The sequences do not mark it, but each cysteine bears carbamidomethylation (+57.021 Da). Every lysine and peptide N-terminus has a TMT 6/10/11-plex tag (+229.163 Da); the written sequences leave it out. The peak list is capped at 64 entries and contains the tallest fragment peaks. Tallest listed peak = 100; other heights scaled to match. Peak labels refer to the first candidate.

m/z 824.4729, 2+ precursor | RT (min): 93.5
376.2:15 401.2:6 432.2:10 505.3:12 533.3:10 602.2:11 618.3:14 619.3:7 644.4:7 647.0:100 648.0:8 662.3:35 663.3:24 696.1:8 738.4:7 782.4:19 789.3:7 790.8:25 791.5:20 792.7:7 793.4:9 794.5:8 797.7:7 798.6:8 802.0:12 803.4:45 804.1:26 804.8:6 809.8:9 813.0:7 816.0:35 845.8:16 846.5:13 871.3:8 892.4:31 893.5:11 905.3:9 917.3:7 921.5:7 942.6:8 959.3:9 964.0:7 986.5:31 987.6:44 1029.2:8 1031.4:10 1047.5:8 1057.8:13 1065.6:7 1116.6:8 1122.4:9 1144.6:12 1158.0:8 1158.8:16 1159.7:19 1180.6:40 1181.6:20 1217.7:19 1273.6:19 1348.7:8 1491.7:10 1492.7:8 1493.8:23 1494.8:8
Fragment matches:
376.2: y1
505.3: y2
618.3: y3
986.5: y7
432.2: b2
533.3: b3
662.3: b4
846.5: b6
917.3: b7
644.4: b4-18
816.0: parent-18(2+)
619.3: y3 M+1
Best match: AMTEPSALIEK
Est. probability: 99%
Alternatives: nothing close
Mods: only the fixed ones; Calculated mass: 1646.9319 Da; Precursor error: -0.4 ppm; Bonds covered: 8 of 10; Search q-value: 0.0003; Protein: Microtubule-associated protein 2 (MAP2, P11137); Species: Homo sapiens; Observed mass: 1646.931 Da; Order not fixed by the main ion series: A1-M2, P5-S6

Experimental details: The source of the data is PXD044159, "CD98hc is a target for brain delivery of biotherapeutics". Taxonomy: Homo sapiens. Digested with trypsin. MS instrument: Orbitrap Fusion | fragmentation: CID. Fragment tolerance: 0.5 m/z.